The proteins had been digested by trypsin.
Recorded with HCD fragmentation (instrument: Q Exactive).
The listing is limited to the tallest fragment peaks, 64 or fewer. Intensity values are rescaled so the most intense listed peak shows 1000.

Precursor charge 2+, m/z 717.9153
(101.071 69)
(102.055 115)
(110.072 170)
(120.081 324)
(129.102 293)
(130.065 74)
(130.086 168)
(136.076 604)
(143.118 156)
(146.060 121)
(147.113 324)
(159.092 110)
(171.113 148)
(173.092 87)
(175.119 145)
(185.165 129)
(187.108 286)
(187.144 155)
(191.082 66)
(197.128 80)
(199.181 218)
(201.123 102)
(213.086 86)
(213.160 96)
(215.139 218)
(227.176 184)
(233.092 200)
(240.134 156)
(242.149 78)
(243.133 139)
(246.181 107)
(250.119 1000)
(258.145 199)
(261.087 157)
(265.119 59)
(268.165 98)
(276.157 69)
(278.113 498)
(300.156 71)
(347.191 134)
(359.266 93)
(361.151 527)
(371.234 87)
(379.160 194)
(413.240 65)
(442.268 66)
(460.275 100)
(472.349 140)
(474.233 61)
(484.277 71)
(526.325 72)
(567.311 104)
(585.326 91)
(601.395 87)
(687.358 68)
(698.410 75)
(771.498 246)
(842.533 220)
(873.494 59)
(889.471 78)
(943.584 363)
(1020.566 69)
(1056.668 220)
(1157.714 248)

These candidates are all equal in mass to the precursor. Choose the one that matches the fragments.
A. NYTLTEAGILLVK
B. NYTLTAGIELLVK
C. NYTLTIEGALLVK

Candidate B.

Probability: 99%
Labelled peaks:
ion	m/z
Imm-E	102.055
y1-H2O	129.102
y1-NH3	130.086
Imm-Y	136.076
int. GI-CO	143.118
y1	147.113
int. GI	171.113
int. TA	173.092
int. LV-CO	185.165
int. TL-CO	187.144
int. TL-H2O	197.128
int. LL-CO	199.181
int. LV	213.160
int. TL	215.139
int. LL	227.176
int. AGI	242.149
int. IE	243.133
y2	246.181
a2	250.119
b2-NH3	261.087
int. YT	265.119
b2	278.113
int. GIE	300.156
y3	359.266
b3-H2O	361.151
b3	379.160
int. GIEL	413.240
y4	472.349
b4-H2O	474.233
y5	601.395
y7	771.498
y8	842.533
y9	943.584
y10	1056.668
y11	1157.714